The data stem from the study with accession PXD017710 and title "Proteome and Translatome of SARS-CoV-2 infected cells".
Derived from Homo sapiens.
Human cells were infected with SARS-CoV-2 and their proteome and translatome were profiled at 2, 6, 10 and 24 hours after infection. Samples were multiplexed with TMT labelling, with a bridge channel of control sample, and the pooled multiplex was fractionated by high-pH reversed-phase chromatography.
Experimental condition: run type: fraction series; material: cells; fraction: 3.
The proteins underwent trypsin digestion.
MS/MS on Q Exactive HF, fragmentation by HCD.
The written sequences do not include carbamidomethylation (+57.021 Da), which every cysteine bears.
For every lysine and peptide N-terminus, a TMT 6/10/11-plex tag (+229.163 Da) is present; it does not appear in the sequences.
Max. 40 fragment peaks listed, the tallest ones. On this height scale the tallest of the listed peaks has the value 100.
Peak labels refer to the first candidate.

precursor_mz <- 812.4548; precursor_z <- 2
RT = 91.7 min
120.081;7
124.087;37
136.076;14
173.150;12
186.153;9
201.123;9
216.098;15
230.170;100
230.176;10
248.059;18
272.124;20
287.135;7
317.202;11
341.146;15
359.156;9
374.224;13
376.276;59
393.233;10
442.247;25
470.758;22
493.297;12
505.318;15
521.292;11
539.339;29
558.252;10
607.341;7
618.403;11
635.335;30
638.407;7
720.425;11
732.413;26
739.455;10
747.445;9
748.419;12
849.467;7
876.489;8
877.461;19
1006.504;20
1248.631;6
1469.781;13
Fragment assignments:
* 376.28 = y1
* 505.32 = y2
* 618.40 = y3
* 747.45 = y4
* 876.49 = y5
* 317.20 = b1
* 374.22 = b2
* 521.29 = b3
* 635.34 = b4
* 748.42 = b5
* 877.46 = b6
* 1006.50 = b7
* 1248.63 = b9
* 493.30 = a3
* 607.34 = a4
* 720.43 = a5
* 849.47 = a6
* 120.08 = imm. F
* 230.17 = intact tag
Possible identities:
  SGFNLEELEK (prob. 99%)
Mods: only the fixed ones | Molecular formula: C67[13C]8H120N14[15N]2O23 | Calculated monoisotopic mass: 1622.8921 Da | Mass error: +1.8 ppm | Share of listed intensity explained: 53% | Cleavages seen: 9 of 9 | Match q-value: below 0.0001 | Protein's organism: Homo sapiens | Neutral mass: 1622.895 Da